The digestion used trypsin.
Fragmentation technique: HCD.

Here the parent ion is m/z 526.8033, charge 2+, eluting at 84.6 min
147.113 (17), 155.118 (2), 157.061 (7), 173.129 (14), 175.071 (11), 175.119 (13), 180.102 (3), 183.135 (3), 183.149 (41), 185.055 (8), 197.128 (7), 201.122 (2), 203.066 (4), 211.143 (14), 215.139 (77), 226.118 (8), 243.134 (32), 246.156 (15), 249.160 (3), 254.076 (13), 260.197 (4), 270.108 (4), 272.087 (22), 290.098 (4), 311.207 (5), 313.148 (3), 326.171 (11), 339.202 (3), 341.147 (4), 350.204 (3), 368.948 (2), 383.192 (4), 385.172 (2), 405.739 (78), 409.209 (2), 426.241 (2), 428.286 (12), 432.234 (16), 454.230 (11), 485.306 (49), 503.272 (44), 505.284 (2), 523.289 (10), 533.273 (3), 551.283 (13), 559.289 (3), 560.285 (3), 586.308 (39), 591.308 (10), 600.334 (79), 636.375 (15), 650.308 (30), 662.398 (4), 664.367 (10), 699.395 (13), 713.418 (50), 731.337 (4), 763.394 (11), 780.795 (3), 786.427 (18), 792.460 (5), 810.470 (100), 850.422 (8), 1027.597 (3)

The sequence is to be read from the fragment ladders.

Precursor m/z 526.8033 at 2+ works out to 1051.592 Da neutral mass.

The y ions, taken from the C-terminus, build up from water plus a proton (19.018):
y1 147.113: +128.095 = K
y2 260.197: +113.084 = L/I
y4 428.286: +168.089 = tentatively A + P, order unknown
y5 485.306: +57.020 = G
y6 600.334: +115.028 = D
y7 713.418: +113.084 = L/I
y8 810.470: +97.052 = P
Last y ion to whole peptide (MH+): 242.13 = tentatively E + L/I, or K + N, order unknown

What the steps support is [242.13]PLDG[168.089]LK; they leave the rest open. Mass does not tell L from I, so L stands for either.

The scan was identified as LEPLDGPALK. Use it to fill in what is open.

Gap 242.13 -> LE (242.127)
Gap 168.089 -> PA (168.090)
Peptide mass: 1051.591 Da (calculated).

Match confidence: probable, 85%
Alternative assignments: LEPLDGPAIK (outside chance, 10%)
Ions assigned (top candidate):
147.11 y1
183.15 int(PL-CO)
211.14 int(PL)
215.14 a2
226.12 int(GPA)
243.13 b2
260.20 y2
270.11 int(DGP)
326.17 int(PLD)
339.20 int(GPAL)
341.15 int(DGPA)
383.19 int(PLDG)
405.74 y8++
428.29 y4
485.31 y5
551.28 int(PLDGPA)
600.33 y6
713.42 y7
792.46 y8-H2O
810.47 y8
Probable second peptide in the scan: DSSLM(+15.99)AWAR (2+), giving y1 175.12, b2 203.07, y2 246.16, b3 290.10, y3 432.23, y4 503.27, y5 650.31, y6 763.39, y7 850.42